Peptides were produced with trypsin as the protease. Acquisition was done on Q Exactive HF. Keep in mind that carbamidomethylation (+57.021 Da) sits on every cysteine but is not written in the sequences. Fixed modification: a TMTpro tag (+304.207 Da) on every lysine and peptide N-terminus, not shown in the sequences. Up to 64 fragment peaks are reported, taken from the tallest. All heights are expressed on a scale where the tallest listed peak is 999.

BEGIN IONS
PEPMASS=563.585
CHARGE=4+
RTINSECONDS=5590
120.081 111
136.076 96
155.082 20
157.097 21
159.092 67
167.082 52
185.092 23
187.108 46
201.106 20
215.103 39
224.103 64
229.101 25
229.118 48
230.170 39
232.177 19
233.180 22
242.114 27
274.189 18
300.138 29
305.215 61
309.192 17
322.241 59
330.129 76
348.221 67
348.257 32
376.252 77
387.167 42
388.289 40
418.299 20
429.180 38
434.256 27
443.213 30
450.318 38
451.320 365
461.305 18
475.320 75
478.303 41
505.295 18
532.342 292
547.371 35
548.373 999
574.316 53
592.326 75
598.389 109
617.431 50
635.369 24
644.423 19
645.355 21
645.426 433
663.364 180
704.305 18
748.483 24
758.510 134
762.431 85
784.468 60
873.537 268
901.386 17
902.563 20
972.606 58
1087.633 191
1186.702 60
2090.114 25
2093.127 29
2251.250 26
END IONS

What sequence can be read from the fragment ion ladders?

The neutral mass of the precursor (m/z 563.585, 4+) is 2250.311 Da.

y series | from C-terminus | start H2O + H+ (19.018):
y1 451.320: +432.302 = K(+304.21)
y2 548.373: +97.053 = P
y4 748.483: +200.110 = a gap that fits L/I + S, or T + V (order open)
y6 902.563: +154.080 = a gap that fits G + P (order open)
Remaining mass between the last y ion and MH+: 1348.76 = a gap of unknown composition

Here is the b series, read from the N-terminus and starting from a proton (1.007):
b1 376.252: +375.245 = A with the terminal +304.21
b2 475.320: +99.068 = V
b3 532.342: +57.022 = G
b4 645.426: +113.084 = L/I
b5 758.510: +113.084 = L/I
b6 873.537: +115.027 = D
b7 972.606: +99.069 = V
b8 1087.633: +115.027 = D
b9 1186.702: +99.069 = V

Joining the ladders at b 1186.702 and y 902.563: 163.06 = Y

Together the steps give AVGLLDVDVY<gap 154.080><gap 200.110>PK, with each open stretch written as its mass. Each L may be isoleucine.

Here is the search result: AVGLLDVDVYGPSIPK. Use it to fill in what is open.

GP weighs 154.074, for the gap of 154.080.
SI weighs 200.116, for the gap of 200.110.
Whole peptide: calculated 2250.312 Da, measured 2250.311.

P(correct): 0.99
Ions assigned:
y2 548.373
b4 645.426
y1 451.320
b3 532.342
b6 873.537
b8 1087.633
b5 758.510
immonium Y 136.076
b1 376.252
int. DVD 330.129
b2 475.320
int. GPS-H2O 224.103
cleaved tag 305.215
b9 1186.702
b7 972.606
int. PS-H2O 167.082
a4 617.431
int. LD 229.118
int. DV-CO 187.108
int. DV 215.103
a1 348.257
int. LDVD 443.213
int. GPS 242.114
y4 748.483
int. PS 185.092
int. VG 157.097
int. GP 155.082
y6 902.563